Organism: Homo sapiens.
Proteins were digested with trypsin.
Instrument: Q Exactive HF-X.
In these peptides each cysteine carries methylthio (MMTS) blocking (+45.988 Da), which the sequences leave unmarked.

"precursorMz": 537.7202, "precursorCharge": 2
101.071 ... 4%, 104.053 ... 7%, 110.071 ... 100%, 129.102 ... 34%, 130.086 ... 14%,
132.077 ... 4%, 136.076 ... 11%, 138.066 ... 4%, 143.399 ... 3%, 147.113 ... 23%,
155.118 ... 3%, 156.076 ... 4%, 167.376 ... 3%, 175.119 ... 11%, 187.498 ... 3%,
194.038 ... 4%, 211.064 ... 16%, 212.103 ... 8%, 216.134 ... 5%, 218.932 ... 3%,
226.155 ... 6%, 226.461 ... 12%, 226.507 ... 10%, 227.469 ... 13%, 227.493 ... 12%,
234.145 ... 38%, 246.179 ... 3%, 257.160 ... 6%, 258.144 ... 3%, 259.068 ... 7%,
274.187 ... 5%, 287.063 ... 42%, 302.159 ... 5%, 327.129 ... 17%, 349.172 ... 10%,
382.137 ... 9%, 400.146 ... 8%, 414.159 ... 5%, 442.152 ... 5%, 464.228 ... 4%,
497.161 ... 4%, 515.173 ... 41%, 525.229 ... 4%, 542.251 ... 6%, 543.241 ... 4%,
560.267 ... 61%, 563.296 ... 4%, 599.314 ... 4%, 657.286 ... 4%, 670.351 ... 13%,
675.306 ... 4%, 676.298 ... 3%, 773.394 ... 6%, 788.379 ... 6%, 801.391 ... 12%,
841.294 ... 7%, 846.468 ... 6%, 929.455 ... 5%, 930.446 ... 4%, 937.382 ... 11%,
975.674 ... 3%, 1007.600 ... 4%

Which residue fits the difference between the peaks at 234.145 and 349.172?
Delta = 115.027; match: aspartate (D) (residue mass 115.027).

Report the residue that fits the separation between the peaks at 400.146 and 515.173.
For a gap of 115.027, the match is aspartate (D), with residue mass 115.027.

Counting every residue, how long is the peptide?
9 residues.

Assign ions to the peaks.
imm H (110.071) | y1-H2O (129.102) | y1-NH3 (130.086) | y1 (147.113) | internal PN (212.103) | y2-H2O (216.134) | y2 (234.145) | a2 (259.068) | b2 (287.063) | internal DPN (327.129) | y3 (349.172) | b3-H2O (382.137) | b3 (400.146) | internal PNDS (414.159) | b4-H2O (497.161) | b4 (515.173) | y5-NH3 (543.241) | y5 (560.267) | y6-H2O (657.286) | y7 (788.379) | b7 (841.294) | y8 (937.382)

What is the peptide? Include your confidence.
HCIDPNDSK
Match confidence: 0.99
Next best: none in contention

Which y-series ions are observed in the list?
y1, y2, y3, y5, y7 and y8.

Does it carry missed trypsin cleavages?
It has none.

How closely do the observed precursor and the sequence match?
The deviation from the calculated m/z of 537.7208 is -1.1 ppm.